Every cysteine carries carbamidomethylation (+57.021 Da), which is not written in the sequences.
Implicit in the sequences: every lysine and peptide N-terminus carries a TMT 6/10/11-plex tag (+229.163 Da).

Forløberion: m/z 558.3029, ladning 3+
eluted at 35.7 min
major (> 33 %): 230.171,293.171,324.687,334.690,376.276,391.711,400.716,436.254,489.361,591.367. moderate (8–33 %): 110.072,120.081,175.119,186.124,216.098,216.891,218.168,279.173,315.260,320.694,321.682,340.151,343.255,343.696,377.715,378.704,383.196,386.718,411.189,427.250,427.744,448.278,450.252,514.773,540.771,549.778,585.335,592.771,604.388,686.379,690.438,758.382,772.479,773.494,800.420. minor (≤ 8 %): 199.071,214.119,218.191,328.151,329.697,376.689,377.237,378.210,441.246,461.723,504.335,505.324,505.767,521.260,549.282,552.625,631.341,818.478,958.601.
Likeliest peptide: RFDCNFDLK - 99%
PTMs: only the fixed ones | Calculated mass: 1671.8809 Da | Error: +3.6 ppm | Cleavages seen: 5 of 8 | Source protein: E3 ubiquitin-protein ligase RNF167 (Rnf167, Q5XIL0) | Location: 89-97 | Organism: Rattus norvegicus | Neutral mass: 1671.887 Da | Stretches of unproven order: R1-D3, C4-N5
Labelled peaks:
y(1) 376.276
tag ion 230.171
b(3)(2+) 324.687
y(2) 489.361
y(3) 604.388
b(7)(2+) 592.771
immonium F 120.081
precursor-NH3(3+) 552.625
b(5)(2+) 461.723
b(3)-NH3 631.341

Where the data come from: The sample was taken from Rattus norvegicus. Sample details: material: adenohypophysis; multiplexed conditions: negative control and GnRH (gonadorelin) treated. For digestion, trypsin was used. Instrument: Q Exactive HF (fragmentation by HCD).